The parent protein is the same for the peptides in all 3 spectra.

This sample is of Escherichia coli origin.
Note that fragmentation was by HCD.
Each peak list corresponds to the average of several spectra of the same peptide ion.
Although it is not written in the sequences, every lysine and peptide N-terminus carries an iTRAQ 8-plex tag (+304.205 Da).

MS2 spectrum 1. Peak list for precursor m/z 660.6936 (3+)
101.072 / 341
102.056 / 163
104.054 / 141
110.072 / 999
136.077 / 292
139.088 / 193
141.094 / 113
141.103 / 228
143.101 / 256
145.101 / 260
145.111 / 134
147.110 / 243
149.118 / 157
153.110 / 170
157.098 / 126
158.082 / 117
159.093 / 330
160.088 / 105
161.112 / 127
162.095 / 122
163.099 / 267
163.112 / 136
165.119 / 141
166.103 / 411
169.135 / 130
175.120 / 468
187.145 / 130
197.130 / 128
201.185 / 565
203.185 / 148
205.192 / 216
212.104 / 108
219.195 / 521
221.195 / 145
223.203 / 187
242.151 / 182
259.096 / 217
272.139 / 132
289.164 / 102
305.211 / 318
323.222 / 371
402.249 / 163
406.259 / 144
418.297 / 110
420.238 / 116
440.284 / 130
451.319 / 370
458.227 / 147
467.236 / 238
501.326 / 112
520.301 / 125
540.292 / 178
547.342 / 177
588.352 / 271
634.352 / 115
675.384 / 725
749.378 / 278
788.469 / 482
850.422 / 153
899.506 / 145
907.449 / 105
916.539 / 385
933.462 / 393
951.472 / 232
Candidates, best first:
1. TNNDTTLQLSSVLNR 0.99
Assignments: 101.072 [imm(Q)] | 175.120 [y1] | 272.139 [y2-NH3] | 289.164 [y2] | 305.211 [cleaved tag] | 402.249 [y3] | 406.259 [b1] | 520.301 [b2] | 588.352 [y5] | 634.352 [b3] | 675.384 [y6] | 749.378 [b4] | 788.469 [y7] | 850.422 [b5] | 899.506 [y8-NH3] | 916.539 [y8] | 933.462 [b6-H2O] | 951.472 [b6]

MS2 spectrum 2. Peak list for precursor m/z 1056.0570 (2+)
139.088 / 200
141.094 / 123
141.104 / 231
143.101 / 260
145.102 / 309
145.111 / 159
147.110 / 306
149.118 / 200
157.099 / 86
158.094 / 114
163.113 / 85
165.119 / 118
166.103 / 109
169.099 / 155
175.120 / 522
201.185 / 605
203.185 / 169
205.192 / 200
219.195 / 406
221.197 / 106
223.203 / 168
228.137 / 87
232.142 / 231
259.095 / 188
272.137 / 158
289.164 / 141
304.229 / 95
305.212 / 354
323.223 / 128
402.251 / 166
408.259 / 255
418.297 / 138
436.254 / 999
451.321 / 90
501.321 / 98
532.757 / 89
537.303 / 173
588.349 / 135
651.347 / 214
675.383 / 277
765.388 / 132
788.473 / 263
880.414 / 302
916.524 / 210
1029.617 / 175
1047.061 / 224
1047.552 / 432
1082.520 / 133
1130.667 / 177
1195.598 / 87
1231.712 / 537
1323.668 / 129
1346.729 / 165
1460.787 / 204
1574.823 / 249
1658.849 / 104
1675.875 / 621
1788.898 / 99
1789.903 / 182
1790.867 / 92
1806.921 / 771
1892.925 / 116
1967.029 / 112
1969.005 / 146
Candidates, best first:
1. MTNNDTTLQLSSVLNR 0.99
Assignments: 158.094 [y1-NH3] | 175.120 [y1] | 228.137 [internal LN] | 272.137 [y2-NH3] | 289.164 [y2] | 305.212 [cleaved tag] | 402.251 [y3] | 408.259 [a1] | 436.254 [b1] | 501.321 [y4] | 537.303 [b2] | 588.349 [y5] | 651.347 [b3] | 675.383 [y6] | 765.388 [b4] | 788.473 [y7] | 880.414 [b5] | 916.524 [y8] | 1029.617 [y9] | 1047.061 [precursor-H2O^2] | 1047.552 [precursor-NH3^2] | 1082.520 [b7] | 1130.667 [y10] | 1195.598 [b8] | 1231.712 [y11] | 1323.668 [b9] | 1346.729 [y12] | 1460.787 [y13] | 1574.823 [y14] | 1658.849 [y15-NH3] | 1675.875 [y15]

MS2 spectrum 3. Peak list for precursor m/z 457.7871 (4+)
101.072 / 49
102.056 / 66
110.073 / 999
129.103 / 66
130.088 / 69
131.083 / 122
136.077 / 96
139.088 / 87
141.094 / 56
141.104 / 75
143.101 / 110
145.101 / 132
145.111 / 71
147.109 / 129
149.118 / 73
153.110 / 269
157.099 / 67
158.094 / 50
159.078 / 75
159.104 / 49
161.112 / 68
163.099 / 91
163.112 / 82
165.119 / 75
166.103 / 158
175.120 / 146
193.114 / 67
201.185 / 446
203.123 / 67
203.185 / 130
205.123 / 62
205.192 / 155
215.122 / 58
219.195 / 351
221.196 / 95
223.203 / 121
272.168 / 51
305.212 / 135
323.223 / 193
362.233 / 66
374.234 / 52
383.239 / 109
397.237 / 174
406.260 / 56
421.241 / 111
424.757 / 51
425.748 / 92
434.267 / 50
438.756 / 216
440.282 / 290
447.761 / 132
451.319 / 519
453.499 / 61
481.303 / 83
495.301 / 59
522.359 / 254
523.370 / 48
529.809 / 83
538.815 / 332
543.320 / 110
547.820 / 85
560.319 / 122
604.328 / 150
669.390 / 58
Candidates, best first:
1. THLHTLSLVAK 0.99
Assignments: 110.073 [imm(H)] | 272.168 [b2^2] | 305.212 [cleaved tag] | 397.237 [b4^2] | 406.260 [b1] | 438.756 [b5-H2O^2] | 447.761 [b5^2] | 451.319 [y1] | 495.301 [b6-H2O^2] | 522.359 [y2] | 523.370 [y2 isotope] | 538.815 [b7-H2O^2] | 543.320 [b2] | 547.820 [b7^2]

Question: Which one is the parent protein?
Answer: Nitrogen regulatory protein (ptsN, P69829).

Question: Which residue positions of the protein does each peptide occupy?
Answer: MTNNDTTLQLSSVLNR (1-16), TNNDTTLQLSSVLNR (2-16), THLHTLSLVAK (119-129).

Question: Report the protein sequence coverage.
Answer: Coverage 17% (27/163 residues).